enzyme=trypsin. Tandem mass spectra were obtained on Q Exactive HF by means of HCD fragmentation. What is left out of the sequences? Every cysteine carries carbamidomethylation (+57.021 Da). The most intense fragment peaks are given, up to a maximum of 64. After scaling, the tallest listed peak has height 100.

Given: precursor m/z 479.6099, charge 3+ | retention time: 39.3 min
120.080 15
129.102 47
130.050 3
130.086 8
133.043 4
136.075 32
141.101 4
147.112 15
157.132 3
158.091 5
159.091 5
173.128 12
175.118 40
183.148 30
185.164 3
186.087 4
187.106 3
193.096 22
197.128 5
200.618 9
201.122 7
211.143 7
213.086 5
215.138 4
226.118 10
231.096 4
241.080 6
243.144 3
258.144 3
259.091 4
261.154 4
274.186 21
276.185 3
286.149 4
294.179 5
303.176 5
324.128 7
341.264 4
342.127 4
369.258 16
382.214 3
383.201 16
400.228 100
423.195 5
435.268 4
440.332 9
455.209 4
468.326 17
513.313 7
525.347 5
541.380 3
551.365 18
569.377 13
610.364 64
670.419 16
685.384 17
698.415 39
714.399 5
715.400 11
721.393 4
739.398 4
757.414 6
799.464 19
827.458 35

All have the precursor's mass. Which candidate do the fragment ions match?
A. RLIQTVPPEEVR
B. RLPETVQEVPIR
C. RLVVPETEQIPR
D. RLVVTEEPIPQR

D: RLVVTEEPIPQR.

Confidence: 99%
Labelled peaks: y1-NH3 (158.091); internal-VT-CO (173.128); y1 (175.118); internal-PI-CO (183.148); y3++ (200.618); internal-VT (201.122); internal-PI (211.143); internal-TE-H2O (213.086); internal-PQ (226.118); internal-TE (231.096); internal-EE-H2O (241.080); internal-EE (259.091); b5-H2O++ (276.185); y2-NH3 (286.149); y2 (303.176); a3 (341.264); b3 (369.258); y3-H2O (382.214); y3-NH3 (383.201); y3 (400.228); a4 (440.332); b4 (468.326); y4 (513.313); a5 (541.380); b5-H2O (551.365); b5 (569.377); y5 (610.364); a6 (670.419); b6 (698.415); y6-H2O (721.393); y6 (739.398); a7 (799.464); b7 (827.458)